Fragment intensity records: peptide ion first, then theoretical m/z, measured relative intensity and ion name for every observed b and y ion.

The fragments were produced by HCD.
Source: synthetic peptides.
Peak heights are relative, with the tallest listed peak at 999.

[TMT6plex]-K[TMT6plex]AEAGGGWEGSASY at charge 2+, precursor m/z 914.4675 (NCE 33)
182.081:150 "y1"
269.113:330 "y2"
340.150:40 "y3"
427.182:10 "y4"
484.204:20 "y5"
515.308:340 "b7²⁺"
587.428:160 "b1"
608.348:470 "b8²⁺"
613.246:30 "y6"
658.465:60 "b2"
672.869:999 "b9²⁺"
701.380:799 "b10²⁺"
744.896:939 "b11²⁺"
780.415:480 "b12²⁺"
787.508:140 "b3"
823.931:300 "b13²⁺"
858.545:90 "b4"
915.566:50 "b5"
972.588:60 "b6"
1029.609:130 "b7"
1215.689:90 "b8"
1344.731:80 "b9"
1401.753:30 "b10"
1488.785:10 "b11"

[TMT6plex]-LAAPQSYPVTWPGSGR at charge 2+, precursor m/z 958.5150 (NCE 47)
175.119:150 "y1"
232.140:50 "y2"
319.172:30 "y3"
343.254:999 "b1"
376.194:30 "y4"
414.291:889 "b2"
473.247:250 "y5"
485.328:430 "b3"
582.381:20 "b4"
659.326:60 "y6"
710.440:50 "b5"
716.354:10 "y13²⁺"
760.374:30 "y7"
797.472:50 "b6"
956.495:50 "y9"
960.535:10 "b7"
1119.558:10 "y10"
1431.702:10 "y13"

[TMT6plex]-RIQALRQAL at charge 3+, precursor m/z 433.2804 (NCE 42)
132.102:999 "y1"
193.639:483 "b1²⁺"
203.139:258 "y2"
250.181:54 "b2²⁺"
314.211:322 "b3²⁺"
349.729:698 "b4²⁺"
386.271:226 "b1"
406.271:709 "b5²⁺"
456.785:54 "y8²⁺"
484.322:730 "b6²⁺"
487.299:591 "y4"
499.355:494 "b2"
600.383:311 "y5"
627.414:75 "b3"
671.420:408 "y6"
698.451:236 "b4"
799.478:226 "y7"
811.535:236 "b5"
912.562:107 "y8"

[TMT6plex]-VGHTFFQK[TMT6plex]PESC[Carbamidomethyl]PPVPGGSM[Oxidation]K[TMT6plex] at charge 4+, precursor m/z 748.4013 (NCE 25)
376.276:20 "y1"
386.221:10 "b5²⁺"
411.223:999 "y6²⁺"
459.755:10 "b6²⁺"
468.612:20 "b8³⁺"
523.319:20 "b3"
523.785:10 "b7²⁺"
557.810:90 "y9²⁺"
610.343:20 "y3"
626.331:180 "b12³⁺"
658.682:180 "b13³⁺"
667.365:30 "y4"
691.033:90 "b14³⁺"
691.701:50 "y15³⁺"
702.414:130 "b8²⁺"
724.055:390 "b15³⁺"
724.386:460 "y5"
815.461:20 "b10²⁺"
821.439:739 "y6"
823.429:60 "y18³⁺"
858.977:30 "b11²⁺"
938.993:300 "b12²⁺"
987.519:10 "b13²⁺"
1017.560:10 "y8"
1036.045:10 "b14²⁺"
1085.580:659 "b15²⁺"

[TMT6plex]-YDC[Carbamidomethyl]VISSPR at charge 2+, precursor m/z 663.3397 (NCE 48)
175.119:438 "y1"
272.172:449 "y2"
359.204:112 "y3"
393.234:214 "b1"
446.236:133 "y4"
508.260:948 "b2"
559.320:82 "y5"
658.388:41 "y6"
668.291:999 "b3"
767.360:387 "b4"
818.419:265 "y7"
880.444:92 "b5"
933.446:61 "y8"
967.476:20 "b6"

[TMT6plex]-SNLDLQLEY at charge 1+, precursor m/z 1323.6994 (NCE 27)
317.202:40 "b1"
431.245:70 "b2"
544.329:150 "b3"
659.356:849 "b4"
772.440:500 "b5"
900.499:989 "b6"
1007.504:10 "y8"
1013.583:719 "b7"
1142.625:999 "b8"

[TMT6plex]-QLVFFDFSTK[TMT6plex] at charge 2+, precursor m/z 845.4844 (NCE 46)
358.229:999 "b1"
376.276:140 "y1"
471.313:460 "b2"
477.323:70 "y2"
564.355:60 "y3"
570.381:180 "b3"
711.424:50 "y4"
717.450:40 "b4"
826.451:20 "y5"
973.519:10 "y6"
979.545:30 "b6"

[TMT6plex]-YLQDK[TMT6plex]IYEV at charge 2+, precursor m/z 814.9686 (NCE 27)
247.129:20 "y2"
393.234:200 "b1"
410.192:10 "y3"
506.318:130 "b2"
553.834:150 "b5²⁺"
610.376:529 "b6²⁺"
634.376:90 "b3"
691.908:589 "b7²⁺"
749.403:470 "b4"
756.429:999 "b8²⁺"
880.534:380 "y5"
995.561:50 "y6"
1106.661:10 "b5"
1123.620:70 "y7"
1236.704:100 "y8"

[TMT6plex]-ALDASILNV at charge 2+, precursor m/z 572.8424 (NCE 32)
118.086:50 "y1"
232.129:380 "y2"
301.207:30 "b1"
345.213:50 "y3"
529.318:160 "b3"
600.355:160 "b4"
687.387:999 "b5"
800.472:969 "b6"
913.556:380 "b7"
1027.599:50 "b8"

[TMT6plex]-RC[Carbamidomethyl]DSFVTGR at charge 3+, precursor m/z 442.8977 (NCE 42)
175.119:470 "y1"
193.639:140 "b1²⁺"
232.140:140 "y2"
273.655:80 "b2²⁺"
331.168:999 "b3²⁺"
333.188:519 "y3"
374.684:260 "b4²⁺"
386.271:70 "b1"
432.257:390 "y4"
448.218:230 "b5²⁺"
497.753:60 "b6²⁺"
546.302:10 "b2"
548.276:10 "b7²⁺"
576.787:20 "b8²⁺"
579.325:120 "y5"
661.329:40 "b3"
666.357:220 "y6"
748.361:30 "b4"
781.384:30 "y7"
895.429:30 "b5"
941.415:30 "y8"

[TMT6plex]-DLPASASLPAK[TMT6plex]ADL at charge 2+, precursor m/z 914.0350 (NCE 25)
345.197:200 "b1"
458.281:599 "b2"
755.456:200 "b11²⁺"
790.974:200 "b12²⁺"
843.514:400 "y6"
848.488:999 "b13²⁺"
984.556:200 "b8"
1369.789:400 "y12"

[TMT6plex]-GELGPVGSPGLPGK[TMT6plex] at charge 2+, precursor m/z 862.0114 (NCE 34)
287.192:40 "b1"
376.276:150 "y1"
416.234:300 "b2"
433.297:20 "y2"
529.318:230 "b3"
530.350:999 "y3"
586.340:250 "b4"
597.856:20 "y11²⁺"
643.434:60 "y4"
683.393:40 "b5"
700.456:40 "y5"
782.461:170 "b6"
797.508:470 "y6"
839.482:160 "b7"
884.540:70 "y7"
926.514:300 "b8"
941.562:180 "y8"
1080.589:120 "b10"
1137.683:90 "y10"
1193.673:250 "b11"
1194.704:210 "y11"
1307.788:40 "y12"

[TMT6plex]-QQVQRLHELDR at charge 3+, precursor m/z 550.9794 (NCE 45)
175.119:999 "y1"
290.146:60 "y2"
335.169:70 "y5²⁺"
358.229:280 "b1"
403.230:160 "y3"
435.261:140 "b5²⁺"
469.762:20 "y7²⁺"
486.287:430 "b2"
491.803:60 "b6²⁺"
532.273:180 "y4"
560.333:90 "b7²⁺"
585.356:170 "b3"
624.854:70 "b8²⁺"
647.355:30 "y10²⁺"
669.331:170 "y5"
713.414:110 "b4"
738.910:60 "b10²⁺"
782.416:140 "y6"
1066.575:20 "y8"

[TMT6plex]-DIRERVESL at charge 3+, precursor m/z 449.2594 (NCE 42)
132.102:140 "y1"
219.134:90 "y2"
307.695:40 "b3²⁺"
345.197:999 "b1"
372.216:20 "b4²⁺"
444.749:599 "y7²⁺"
450.267:10 "b5²⁺"
458.281:40 "b2"
501.291:230 "y8²⁺"
564.322:10 "b7²⁺"
603.346:20 "y5"
732.389:40 "y6"